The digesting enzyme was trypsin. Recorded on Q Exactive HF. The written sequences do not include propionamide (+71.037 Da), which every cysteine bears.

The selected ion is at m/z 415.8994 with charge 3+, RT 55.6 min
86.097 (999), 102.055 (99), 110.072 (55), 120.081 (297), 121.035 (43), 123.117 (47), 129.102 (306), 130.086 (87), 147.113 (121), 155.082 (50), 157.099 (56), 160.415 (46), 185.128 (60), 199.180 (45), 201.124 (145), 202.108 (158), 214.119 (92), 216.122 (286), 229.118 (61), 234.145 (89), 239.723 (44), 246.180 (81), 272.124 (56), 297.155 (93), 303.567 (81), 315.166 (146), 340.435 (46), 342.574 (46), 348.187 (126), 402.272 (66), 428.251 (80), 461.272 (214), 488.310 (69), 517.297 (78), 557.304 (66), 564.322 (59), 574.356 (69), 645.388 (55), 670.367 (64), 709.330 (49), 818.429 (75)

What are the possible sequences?
VNTIPGFDGVVK (confidence 99%)

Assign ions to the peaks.
y1+ at 147.113 | y2+ at 246.180 | y4+ at 402.272 | y5+ at 517.297 | y8+ at 818.429 | b2+ at 214.119 | b3+ at 315.166 | b4+ at 428.251 | y1-H2O+ at 129.102 | y1-NH3+ at 130.086 | b3-H2O+ at 297.155 | b6-H2O+ at 564.322 | internal PG at 155.082 | internal GV at 157.099 | internal DGV at 272.124 | imm. L/I at 86.097 | imm. F at 120.081

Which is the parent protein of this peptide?
Propionyl-CoA carboxylase alpha chain, mitochondrial (PCCA, A0A3Q1LYL5), residues 189 to 200.

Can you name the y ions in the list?
y1, y2, y4, y5 and y8.

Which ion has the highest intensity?
m/z 86.097 is assigned as imm. L/I, that is, the immonium ion of leucine or isoleucine.